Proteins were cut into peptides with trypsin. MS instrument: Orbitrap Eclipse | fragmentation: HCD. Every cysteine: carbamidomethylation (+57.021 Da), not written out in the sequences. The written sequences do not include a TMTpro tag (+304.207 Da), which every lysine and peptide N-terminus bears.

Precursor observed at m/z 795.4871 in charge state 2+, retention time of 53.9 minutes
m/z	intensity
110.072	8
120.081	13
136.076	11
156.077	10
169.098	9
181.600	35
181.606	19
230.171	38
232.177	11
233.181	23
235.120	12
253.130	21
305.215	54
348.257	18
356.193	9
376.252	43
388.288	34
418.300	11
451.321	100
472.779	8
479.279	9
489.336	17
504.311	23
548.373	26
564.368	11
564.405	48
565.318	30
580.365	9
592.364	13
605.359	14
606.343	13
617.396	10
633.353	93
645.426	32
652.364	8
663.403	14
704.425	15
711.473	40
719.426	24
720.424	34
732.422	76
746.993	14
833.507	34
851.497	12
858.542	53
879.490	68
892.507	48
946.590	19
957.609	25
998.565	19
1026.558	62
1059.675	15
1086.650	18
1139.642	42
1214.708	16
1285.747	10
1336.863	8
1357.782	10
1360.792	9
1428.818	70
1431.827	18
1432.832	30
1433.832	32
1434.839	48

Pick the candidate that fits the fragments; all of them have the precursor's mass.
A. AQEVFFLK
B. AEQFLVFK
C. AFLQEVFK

Choose A, AQEVFFLK. b and y ions matched to peaks: 14 for A, 6 for B and 4 for C.

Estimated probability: 90%
Peak labels:
120.081  imm. F
305.215  whole tag
348.257  a(1)
376.252  b(1)
451.321  y(1)
504.311  b(2)
564.405  y(2)
605.359  a(3)
633.353  b(3)
704.425  a(4)
711.473  y(3)
732.422  b(4)
851.497  a(5)
858.542  y(4)
879.490  b(5)
957.609  y(5)
998.565  a(6)
1026.558  b(6)
1086.650  y(6)
1139.642  b(7)
1214.708  y(7)